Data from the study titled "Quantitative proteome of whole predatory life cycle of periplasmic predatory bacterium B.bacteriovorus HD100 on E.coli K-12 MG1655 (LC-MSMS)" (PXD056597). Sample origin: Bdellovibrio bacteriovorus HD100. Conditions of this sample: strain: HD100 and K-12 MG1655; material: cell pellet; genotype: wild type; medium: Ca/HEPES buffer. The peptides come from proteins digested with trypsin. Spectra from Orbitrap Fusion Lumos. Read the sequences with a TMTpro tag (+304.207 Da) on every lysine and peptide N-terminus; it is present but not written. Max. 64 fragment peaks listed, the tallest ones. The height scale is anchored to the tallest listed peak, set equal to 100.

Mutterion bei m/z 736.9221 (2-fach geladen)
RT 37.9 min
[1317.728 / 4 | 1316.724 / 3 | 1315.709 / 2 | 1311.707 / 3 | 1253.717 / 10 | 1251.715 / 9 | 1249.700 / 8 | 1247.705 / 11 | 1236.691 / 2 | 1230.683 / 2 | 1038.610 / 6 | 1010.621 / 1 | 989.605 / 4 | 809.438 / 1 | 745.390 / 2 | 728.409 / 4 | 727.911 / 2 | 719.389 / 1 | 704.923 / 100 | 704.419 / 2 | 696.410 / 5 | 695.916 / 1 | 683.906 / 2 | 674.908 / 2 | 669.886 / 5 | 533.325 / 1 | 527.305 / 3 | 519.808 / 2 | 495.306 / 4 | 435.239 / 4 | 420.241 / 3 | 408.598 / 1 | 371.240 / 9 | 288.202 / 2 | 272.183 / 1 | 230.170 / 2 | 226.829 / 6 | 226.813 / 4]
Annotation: y2 = 288.20; y3-64 = 371.24; b1 = 420.24; y3 = 435.24; y6-64(2+) = 495.31; b4(2+) = 519.81; y6(2+) = 527.31; precursor-64(2+) = 704.92; precursor-18(2+) = 727.91; precursor-17(2+) = 728.41; y6-64 = 989.61; b4 = 1038.61
Ranked matches: {"DKADM[Oxidation]LR": "90%"}
Elemental formula: C50[13C]14H111N13[15N]4O19S
Calculated mass: 1471.8314 Da
Precursor mass error: -1.2 ppm
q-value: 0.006
Protein's organism: Bdellovibrio bacteriovorus
Measured neutral mass: 1471.830 Da
Residues whose order the peaks leave open: K2-D4, L6-R7